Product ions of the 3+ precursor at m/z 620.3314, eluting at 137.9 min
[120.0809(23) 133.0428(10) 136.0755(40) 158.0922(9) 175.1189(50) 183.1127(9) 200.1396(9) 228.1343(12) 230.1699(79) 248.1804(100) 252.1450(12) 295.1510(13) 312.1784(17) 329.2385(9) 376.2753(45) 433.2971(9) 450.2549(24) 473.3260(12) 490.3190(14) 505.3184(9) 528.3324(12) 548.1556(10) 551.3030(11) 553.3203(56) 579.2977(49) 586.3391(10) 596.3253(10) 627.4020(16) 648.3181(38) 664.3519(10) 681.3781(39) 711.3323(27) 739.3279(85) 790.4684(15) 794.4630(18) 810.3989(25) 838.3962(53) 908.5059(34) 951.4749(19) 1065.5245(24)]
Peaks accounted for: 175.12 -> y_1 +R | 312.18 -> y_2 +H | 553.32 -> y_5 +GAI | 681.38 -> y_6 +Q | 794.46 -> y_7 +I | 908.51 -> y_8 +N | 450.25 -> b_2 +(tmt)-GY | 579.30 -> b_3 +E | 739.33 -> b_4 +C(cam) | 838.40 -> b_5 +V | 951.47 -> b_6 +L | 1065.52 -> b_7 +N | 158.09 -> y_1-NH3 | 295.15 -> y_2-NH3 | 664.35 -> y_6-NH3 | 551.30 -> a_3 | 711.33 -> a_4 | 810.40 -> a_5 | 200.14 -> int. LN-CO | 228.13 -> int. LN | 133.04 -> imm. C(cam) | 136.08 -> imm. Y | 230.17 -> intact tag
Top candidate: (tmt)-GYEC(cam)VLNIQGAIHR, 99%
Elemental formula: C78[13C]4H132N23[15N]O23S
Theoretical neutral mass: 1857.9722 Da
Error: +0.1 ppm
Intensity explained: 67%
Cleavages seen: 10 of 13
Observed mass: 1857.972 Da

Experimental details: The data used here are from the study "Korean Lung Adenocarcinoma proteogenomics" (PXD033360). Sample: Homo sapiens. Sample conditions: material: lung tissue; clinical group: never-smoker lung adenocarcinoma without EGFR or ALK alteration; extract: tryptic peptides, high-pH reversed-phase fraction, global proteome; fraction: 2. Protease for the digest: trypsin. The fragmentation method was HCD, and the measurements were made on Q Exactive.